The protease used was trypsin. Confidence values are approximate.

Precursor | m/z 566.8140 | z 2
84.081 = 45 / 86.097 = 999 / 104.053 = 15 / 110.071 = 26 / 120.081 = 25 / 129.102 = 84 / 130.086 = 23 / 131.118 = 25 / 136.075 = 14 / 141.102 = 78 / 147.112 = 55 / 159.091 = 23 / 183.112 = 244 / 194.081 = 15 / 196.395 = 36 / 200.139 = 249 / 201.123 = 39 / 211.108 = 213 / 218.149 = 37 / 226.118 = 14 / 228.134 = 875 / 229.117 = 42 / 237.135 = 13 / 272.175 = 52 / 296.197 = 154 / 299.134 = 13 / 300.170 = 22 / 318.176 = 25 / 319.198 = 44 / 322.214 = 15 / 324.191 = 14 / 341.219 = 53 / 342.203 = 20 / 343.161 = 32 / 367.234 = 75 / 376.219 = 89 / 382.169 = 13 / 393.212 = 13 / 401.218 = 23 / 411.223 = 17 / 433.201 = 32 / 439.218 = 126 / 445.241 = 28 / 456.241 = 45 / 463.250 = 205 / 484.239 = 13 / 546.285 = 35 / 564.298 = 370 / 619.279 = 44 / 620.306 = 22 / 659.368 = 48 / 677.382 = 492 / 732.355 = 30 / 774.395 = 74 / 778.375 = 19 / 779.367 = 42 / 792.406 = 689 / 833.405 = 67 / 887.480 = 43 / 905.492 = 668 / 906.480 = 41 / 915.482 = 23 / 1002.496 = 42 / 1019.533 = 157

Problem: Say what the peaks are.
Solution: 147.11 (y1), 218.15 (y2), 319.20 (y3), 376.22 (y4), 463.25 (y5), 564.30 (y6), 677.38 (y7), 792.41 (y8), 905.49 (y9), 1019.53 (y10), 228.13 (b2), 341.22 (b3), 456.24 (b4), 915.48 (b9), 129.10 (y1-18), 130.09 (y1-17), 201.12 (y2-17), 445.24 (y5-18), 546.29 (y6-18), 659.37 (y7-18), 774.40 (y8-18), 887.48 (y9-18), 211.11 (b2-17), 324.19 (b3-17), 439.22 (b4-17), 200.14 (a2), 229.12 (int. LD), 342.20 (int. LDL), 343.16 (int. NLD), 84.08 (K-17 immonium), 86.10 (L/I immonium)

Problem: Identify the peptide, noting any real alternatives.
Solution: {"LNLDLTSGTAK": 0.99}